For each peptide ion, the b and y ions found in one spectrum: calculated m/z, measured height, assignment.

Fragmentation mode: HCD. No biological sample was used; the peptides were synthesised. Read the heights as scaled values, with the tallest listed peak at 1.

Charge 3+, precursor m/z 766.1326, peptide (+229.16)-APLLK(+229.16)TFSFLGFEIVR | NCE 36
• peak_mz = 175.119 intensity = 0.340 annotation = y1
• peak_mz = 274.187 intensity = 0.030 annotation = y2
• peak_mz = 301.207 intensity = 0.590 annotation = b1
• peak_mz = 387.271 intensity = 0.140 annotation = y3
• peak_mz = 398.260 intensity = 0.020 annotation = b2
• peak_mz = 491.347 intensity = 0.190 annotation = b5++
• peak_mz = 511.344 intensity = 0.080 annotation = b3
• peak_mz = 516.314 intensity = 0.020 annotation = y4
• peak_mz = 541.871 intensity = 0.130 annotation = b6++
• peak_mz = 615.405 intensity = 0.120 annotation = b7++
• peak_mz = 624.428 intensity = 0.070 annotation = b4
• peak_mz = 658.921 intensity = 0.170 annotation = b8++
• peak_mz = 663.382 intensity = 0.020 annotation = y5
• peak_mz = 720.404 intensity = 0.150 annotation = y6
• peak_mz = 732.455 intensity = 0.200 annotation = b9++
• peak_mz = 788.997 intensity = 0.160 annotation = b10++
• peak_mz = 817.508 intensity = 0.260 annotation = b11++
• peak_mz = 833.488 intensity = 0.110 annotation = y7
• peak_mz = 836.985 intensity = 0.090 annotation = y12++
• peak_mz = 891.042 intensity = 0.140 annotation = b12++
• peak_mz = 893.527 intensity = 0.100 annotation = y13++
• peak_mz = 950.069 intensity = 0.040 annotation = y14++
• peak_mz = 955.563 intensity = 0.440 annotation = b13++
• peak_mz = 980.556 intensity = 0.120 annotation = y8
• peak_mz = 998.595 intensity = 1.000 annotation = y15++
• peak_mz = 1012.105 intensity = 0.110 annotation = b14++
• peak_mz = 1061.640 intensity = 0.100 annotation = b15++
• peak_mz = 1067.588 intensity = 0.190 annotation = y9
• peak_mz = 1214.657 intensity = 0.140 annotation = y10
• peak_mz = 1315.704 intensity = 0.180 annotation = y11
• peak_mz = 1672.962 intensity = 0.020 annotation = y12

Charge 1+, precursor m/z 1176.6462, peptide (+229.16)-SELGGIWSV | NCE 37
• peak_mz = 317.202 intensity = 0.190 annotation = b1
• peak_mz = 446.245 intensity = 0.690 annotation = b2
• peak_mz = 559.329 intensity = 0.240 annotation = b3
• peak_mz = 616.350 intensity = 0.340 annotation = b4
• peak_mz = 673.372 intensity = 1.000 annotation = b5
• peak_mz = 786.456 intensity = 0.290 annotation = b6
• peak_mz = 972.535 intensity = 0.050 annotation = b7
• peak_mz = 1059.567 intensity = 0.020 annotation = b8

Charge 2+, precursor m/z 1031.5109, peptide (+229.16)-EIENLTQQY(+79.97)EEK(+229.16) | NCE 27
• peak_mz = 359.213 intensity = 0.850 annotation = b1
• peak_mz = 376.276 intensity = 1.000 annotation = y1
• peak_mz = 472.297 intensity = 0.710 annotation = b2
• peak_mz = 505.318 intensity = 0.360 annotation = y2
• peak_mz = 601.339 intensity = 0.780 annotation = b3
• peak_mz = 634.361 intensity = 0.280 annotation = y3
• peak_mz = 715.382 intensity = 0.550 annotation = b4
• peak_mz = 828.466 intensity = 0.880 annotation = b5
• peak_mz = 877.391 intensity = 0.270 annotation = y4
• peak_mz = 929.514 intensity = 0.510 annotation = b6
• peak_mz = 1005.449 intensity = 0.200 annotation = y5
• peak_mz = 1057.573 intensity = 0.270 annotation = b7
• peak_mz = 1185.631 intensity = 0.180 annotation = b8
• peak_mz = 1234.555 intensity = 0.710 annotation = y7
• peak_mz = 1347.640 intensity = 0.230 annotation = y8
• peak_mz = 1461.682 intensity = 0.470 annotation = y9
• peak_mz = 1557.703 intensity = 0.160 annotation = b10
• peak_mz = 1590.725 intensity = 0.200 annotation = y10
• peak_mz = 1686.746 intensity = 0.280 annotation = b11
• peak_mz = 1703.809 intensity = 0.160 annotation = y11

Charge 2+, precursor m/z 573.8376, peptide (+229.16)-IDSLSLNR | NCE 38
• peak_mz = 175.119 intensity = 1.000 annotation = y1
• peak_mz = 289.162 intensity = 0.090 annotation = y2
• peak_mz = 343.254 intensity = 0.300 annotation = b1
• peak_mz = 402.246 intensity = 0.060 annotation = y3
• peak_mz = 458.281 intensity = 0.650 annotation = b2
• peak_mz = 489.278 intensity = 0.090 annotation = y4
• peak_mz = 545.313 intensity = 0.340 annotation = b3
• peak_mz = 602.362 intensity = 0.060 annotation = y5
• peak_mz = 658.397 intensity = 0.290 annotation = b4
• peak_mz = 689.394 intensity = 0.620 annotation = y6
• peak_mz = 745.429 intensity = 0.470 annotation = b5
• peak_mz = 804.421 intensity = 0.260 annotation = y7
• peak_mz = 858.513 intensity = 0.110 annotation = b6
• peak_mz = 972.556 intensity = 0.150 annotation = b7

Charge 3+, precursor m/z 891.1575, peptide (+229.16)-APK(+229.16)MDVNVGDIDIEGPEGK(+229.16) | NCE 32
• peak_mz = 301.207 intensity = 0.188 annotation = b1
• peak_mz = 330.200 intensity = 0.094 annotation = y4++
• peak_mz = 358.711 intensity = 0.031 annotation = y5++
• peak_mz = 376.276 intensity = 0.094 annotation = y1
• peak_mz = 433.297 intensity = 0.250 annotation = y2
• peak_mz = 501.296 intensity = 0.562 annotation = b5++
• peak_mz = 550.831 intensity = 0.094 annotation = b6++
• peak_mz = 562.340 intensity = 0.031 annotation = y3
• peak_mz = 607.852 intensity = 0.344 annotation = b7++
• peak_mz = 657.386 intensity = 0.281 annotation = b8++
• peak_mz = 659.393 intensity = 0.312 annotation = y4
• peak_mz = 685.897 intensity = 0.125 annotation = b9++
• peak_mz = 716.414 intensity = 0.656 annotation = y5
• peak_mz = 743.410 intensity = 0.844 annotation = b10++
• peak_mz = 799.952 intensity = 0.219 annotation = b11++
• peak_mz = 845.457 intensity = 0.406 annotation = y6
• peak_mz = 857.466 intensity = 1.000 annotation = b12++
• peak_mz = 914.008 intensity = 0.250 annotation = b13++
• peak_mz = 958.541 intensity = 0.188 annotation = y7
• peak_mz = 978.529 intensity = 0.281 annotation = b14++
• peak_mz = 1001.585 intensity = 0.031 annotation = b5
• peak_mz = 1007.040 intensity = 0.094 annotation = b15++
• peak_mz = 1073.568 intensity = 0.156 annotation = y8
• peak_mz = 1186.133 intensity = 0.062 annotation = y18++
• peak_mz = 1186.652 intensity = 0.125 annotation = y9
• peak_mz = 1358.700 intensity = 0.062 annotation = y11

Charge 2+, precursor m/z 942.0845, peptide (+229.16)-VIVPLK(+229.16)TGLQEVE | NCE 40
• peak_mz = 148.060 intensity = 0.020 annotation = y1
• peak_mz = 247.129 intensity = 0.010 annotation = y2
• peak_mz = 329.239 intensity = 1.000 annotation = b1
• peak_mz = 442.323 intensity = 0.880 annotation = b2
• peak_mz = 541.391 intensity = 0.480 annotation = b3
• peak_mz = 554.897 intensity = 0.070 annotation = b6++
• peak_mz = 605.420 intensity = 0.040 annotation = b7++
• peak_mz = 633.931 intensity = 0.090 annotation = b8++
• peak_mz = 638.444 intensity = 0.010 annotation = b4
• peak_mz = 690.473 intensity = 0.060 annotation = b9++
• peak_mz = 751.528 intensity = 0.030 annotation = b5
• peak_mz = 754.502 intensity = 0.090 annotation = b10++
• peak_mz = 819.024 intensity = 0.070 annotation = b11++
• peak_mz = 868.558 intensity = 0.010 annotation = b12++
• peak_mz = 1132.641 intensity = 0.030 annotation = y8
• peak_mz = 1342.778 intensity = 0.060 annotation = y10

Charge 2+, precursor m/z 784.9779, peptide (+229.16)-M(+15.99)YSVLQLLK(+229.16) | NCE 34
• peak_mz = 376.276 intensity = 1.000 annotation = y1
• peak_mz = 377.206 intensity = 0.320 annotation = b1
• peak_mz = 489.360 intensity = 0.550 annotation = y2
• peak_mz = 540.269 intensity = 0.140 annotation = b2
• peak_mz = 602.444 intensity = 0.430 annotation = y3
• peak_mz = 627.301 intensity = 0.170 annotation = b3
• peak_mz = 726.369 intensity = 0.210 annotation = b4
• peak_mz = 730.502 intensity = 0.440 annotation = y4
• peak_mz = 839.453 intensity = 0.190 annotation = b5
• peak_mz = 843.586 intensity = 0.440 annotation = y5
• peak_mz = 942.655 intensity = 0.180 annotation = y6
• peak_mz = 967.512 intensity = 0.150 annotation = b6
• peak_mz = 1029.687 intensity = 0.220 annotation = y7
• peak_mz = 1080.596 intensity = 0.110 annotation = b7
• peak_mz = 1192.750 intensity = 0.300 annotation = y8

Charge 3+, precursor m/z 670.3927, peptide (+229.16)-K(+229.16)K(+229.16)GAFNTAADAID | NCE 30
• peak_mz = 247.129 intensity = 0.423 annotation = y2
• peak_mz = 667.432 intensity = 0.038 annotation = b6++
• peak_mz = 717.955 intensity = 0.077 annotation = b7++
• peak_mz = 753.474 intensity = 0.154 annotation = b8++
• peak_mz = 788.993 intensity = 0.154 annotation = b9++
• peak_mz = 846.506 intensity = 0.731 annotation = b10++
• peak_mz = 882.025 intensity = 1.000 annotation = b11++

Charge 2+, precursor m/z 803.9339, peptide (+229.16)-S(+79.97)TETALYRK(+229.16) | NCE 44
• peak_mz = 376.276 intensity = 1.000 annotation = y1
• peak_mz = 397.169 intensity = 0.050 annotation = b1
• peak_mz = 440.284 intensity = 0.040 annotation = y5++
• peak_mz = 490.808 intensity = 0.120 annotation = y6++
• peak_mz = 498.216 intensity = 0.040 annotation = b2
• peak_mz = 532.377 intensity = 0.070 annotation = y2
• peak_mz = 555.329 intensity = 0.030 annotation = y7++
• peak_mz = 695.440 intensity = 0.070 annotation = y3
• peak_mz = 808.524 intensity = 0.060 annotation = y4
• peak_mz = 879.561 intensity = 0.080 annotation = y5
• peak_mz = 1109.652 intensity = 0.060 annotation = y7
• peak_mz = 1210.699 intensity = 0.050 annotation = y8

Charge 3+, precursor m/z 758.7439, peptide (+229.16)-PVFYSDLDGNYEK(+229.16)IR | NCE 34
• peak_mz = 175.119 intensity = 0.210 annotation = y1
• peak_mz = 288.203 intensity = 0.010 annotation = y2
• peak_mz = 323.234 intensity = 0.080 annotation = y3++
• peak_mz = 387.755 intensity = 0.020 annotation = y4++
• peak_mz = 426.291 intensity = 0.180 annotation = b2
• peak_mz = 469.287 intensity = 0.040 annotation = y5++
• peak_mz = 526.309 intensity = 0.020 annotation = y6++
• peak_mz = 554.819 intensity = 1.000 annotation = y7++
• peak_mz = 573.360 intensity = 0.190 annotation = b3
• peak_mz = 612.333 intensity = 0.040 annotation = y8++
• peak_mz = 645.461 intensity = 0.030 annotation = y3
• peak_mz = 668.875 intensity = 0.310 annotation = y9++
• peak_mz = 736.423 intensity = 0.100 annotation = b4
• peak_mz = 769.904 intensity = 0.040 annotation = y11++
• peak_mz = 774.503 intensity = 0.020 annotation = y4
• peak_mz = 823.455 intensity = 0.040 annotation = b5
• peak_mz = 851.436 intensity = 0.040 annotation = y12++
• peak_mz = 924.970 intensity = 0.080 annotation = y13++
• peak_mz = 937.567 intensity = 0.020 annotation = y5
• peak_mz = 938.482 intensity = 0.220 annotation = b6
• peak_mz = 974.504 intensity = 0.020 annotation = y14++
• peak_mz = 994.014 intensity = 0.030 annotation = b13++
• peak_mz = 1050.556 intensity = 0.060 annotation = b14++
• peak_mz = 1051.566 intensity = 0.070 annotation = b7
• peak_mz = 1108.631 intensity = 0.060 annotation = y7
• peak_mz = 1166.593 intensity = 0.150 annotation = b8
• peak_mz = 1223.658 intensity = 0.050 annotation = y8
• peak_mz = 1336.742 intensity = 0.020 annotation = y9

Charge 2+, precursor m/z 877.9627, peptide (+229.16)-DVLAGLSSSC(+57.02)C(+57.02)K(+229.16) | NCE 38
• peak_mz = 345.197 intensity = 1.000 annotation = b1
• peak_mz = 376.276 intensity = 0.220 annotation = y1
• peak_mz = 444.266 intensity = 0.770 annotation = b2
• peak_mz = 536.306 intensity = 0.200 annotation = y2
• peak_mz = 557.350 intensity = 0.640 annotation = b3
• peak_mz = 628.387 intensity = 0.400 annotation = b4
• peak_mz = 685.408 intensity = 0.350 annotation = b5
• peak_mz = 696.337 intensity = 0.170 annotation = y3
• peak_mz = 783.369 intensity = 0.160 annotation = y4
• peak_mz = 798.492 intensity = 0.180 annotation = b6
• peak_mz = 870.401 intensity = 0.190 annotation = y5
• peak_mz = 885.524 intensity = 0.100 annotation = b7
• peak_mz = 957.433 intensity = 0.300 annotation = y6
• peak_mz = 972.556 intensity = 0.030 annotation = b8
• peak_mz = 1059.588 intensity = 0.020 annotation = b9
• peak_mz = 1070.517 intensity = 0.060 annotation = y7
• peak_mz = 1127.539 intensity = 0.260 annotation = y8
• peak_mz = 1198.576 intensity = 0.220 annotation = y9
• peak_mz = 1219.619 intensity = 0.020 annotation = b10
• peak_mz = 1311.660 intensity = 0.110 annotation = y10
• peak_mz = 1410.728 intensity = 0.050 annotation = y11

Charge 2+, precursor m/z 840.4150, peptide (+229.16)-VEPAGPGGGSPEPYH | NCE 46
• peak_mz = 156.077 intensity = 1.000 annotation = y1
• peak_mz = 319.140 intensity = 0.170 annotation = y2
• peak_mz = 329.239 intensity = 0.270 annotation = b1
• peak_mz = 416.193 intensity = 0.110 annotation = y3
• peak_mz = 458.281 intensity = 0.410 annotation = b2
• peak_mz = 555.334 intensity = 0.090 annotation = b3
• peak_mz = 563.252 intensity = 0.020 annotation = y12++
• peak_mz = 626.371 intensity = 0.130 annotation = b4
• peak_mz = 683.393 intensity = 0.230 annotation = b5
• peak_mz = 837.467 intensity = 0.030 annotation = b7
• peak_mz = 894.488 intensity = 0.030 annotation = b8
• peak_mz = 951.510 intensity = 0.030 annotation = b9
• peak_mz = 1038.542 intensity = 0.020 annotation = b10